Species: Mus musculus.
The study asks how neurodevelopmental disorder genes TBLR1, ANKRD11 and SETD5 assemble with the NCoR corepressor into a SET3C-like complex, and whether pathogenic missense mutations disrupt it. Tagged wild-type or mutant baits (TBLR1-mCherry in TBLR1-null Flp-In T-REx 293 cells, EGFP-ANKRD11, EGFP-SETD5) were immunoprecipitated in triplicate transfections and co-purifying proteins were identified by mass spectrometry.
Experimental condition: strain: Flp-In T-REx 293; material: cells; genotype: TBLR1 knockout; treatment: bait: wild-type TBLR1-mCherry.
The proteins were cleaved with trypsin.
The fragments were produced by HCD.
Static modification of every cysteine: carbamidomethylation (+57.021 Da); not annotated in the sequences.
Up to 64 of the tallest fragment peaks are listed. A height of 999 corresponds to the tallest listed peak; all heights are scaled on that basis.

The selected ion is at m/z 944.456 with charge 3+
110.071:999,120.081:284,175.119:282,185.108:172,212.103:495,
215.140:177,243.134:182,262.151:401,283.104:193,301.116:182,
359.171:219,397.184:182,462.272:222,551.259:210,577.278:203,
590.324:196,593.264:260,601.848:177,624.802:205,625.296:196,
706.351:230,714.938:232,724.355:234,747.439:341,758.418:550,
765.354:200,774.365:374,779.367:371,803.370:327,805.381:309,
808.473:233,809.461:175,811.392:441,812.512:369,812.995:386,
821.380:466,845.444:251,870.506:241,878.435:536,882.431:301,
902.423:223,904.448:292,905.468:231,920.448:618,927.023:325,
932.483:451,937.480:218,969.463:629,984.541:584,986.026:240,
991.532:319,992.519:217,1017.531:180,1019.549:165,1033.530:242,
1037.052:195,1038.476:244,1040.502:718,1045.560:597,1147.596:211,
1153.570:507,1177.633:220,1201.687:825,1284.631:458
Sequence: [Delta:H(2)C(2)]-WSPTGPGTNNPNANLMLASASFDSTVR
Chance of being right: 30%
Other contenders: none of these (70%)
Assigned peaks:
  120.081 immonium F
  175.119 y1
  185.108 a1
  212.103 int. GPG
  397.184 b3
  462.272 y4
  706.351 y6-H2O
  724.355 y6
  811.392 y7
  882.431 y8
  969.463 y9
  1038.476 b10
  1040.502 y10
  1153.570 y11
  1284.631 y12